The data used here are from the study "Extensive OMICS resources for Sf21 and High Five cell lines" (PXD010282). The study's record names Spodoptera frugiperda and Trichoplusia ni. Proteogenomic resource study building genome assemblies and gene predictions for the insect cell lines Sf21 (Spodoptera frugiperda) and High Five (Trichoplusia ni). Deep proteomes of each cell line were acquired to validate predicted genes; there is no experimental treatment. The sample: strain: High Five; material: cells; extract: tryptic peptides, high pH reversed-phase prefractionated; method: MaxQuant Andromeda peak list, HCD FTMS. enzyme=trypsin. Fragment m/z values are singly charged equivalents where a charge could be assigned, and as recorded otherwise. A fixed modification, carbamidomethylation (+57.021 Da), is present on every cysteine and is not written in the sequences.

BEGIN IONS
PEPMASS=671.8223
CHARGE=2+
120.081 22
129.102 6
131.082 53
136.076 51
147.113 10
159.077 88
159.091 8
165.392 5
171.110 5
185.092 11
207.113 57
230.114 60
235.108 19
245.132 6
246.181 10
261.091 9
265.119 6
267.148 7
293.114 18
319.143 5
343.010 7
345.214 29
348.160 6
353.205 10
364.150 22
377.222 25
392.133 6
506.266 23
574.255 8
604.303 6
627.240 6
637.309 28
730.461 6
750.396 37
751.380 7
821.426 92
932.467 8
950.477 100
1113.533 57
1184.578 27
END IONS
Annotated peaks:
147.113 → y1 +K
246.181 → y2 +V
377.222 → y3 +M
506.266 → y4 +E
637.309 → y5 +M
750.396 → y6 +L
821.426 → y7 +A
950.477 → y8 +E
1113.533 → y9 +Y
1184.578 → y10 +A
159.077 → b2 +SA
230.114 → b3 +A
129.102 → y1-H2O
932.467 → y8-H2O
131.082 → a2
207.113 → int AY-CO
235.108 → int AY
245.132 → int LM
261.091 → int ME
265.119 → int YE-CO
293.114 → int YE
364.150 → int AYE
392.133 → int MEM
136.076 → imm(Y)
Candidate sequences: {"SAAYEALMEMVK": 0.99}
Theoretical neutral mass: 1341.6309 Da; Error: -0.6 ppm; Explained intensity: 85%; Backbone bonds with an ion: 10 of 11; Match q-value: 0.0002; Measured neutral mass: 1341.630 Da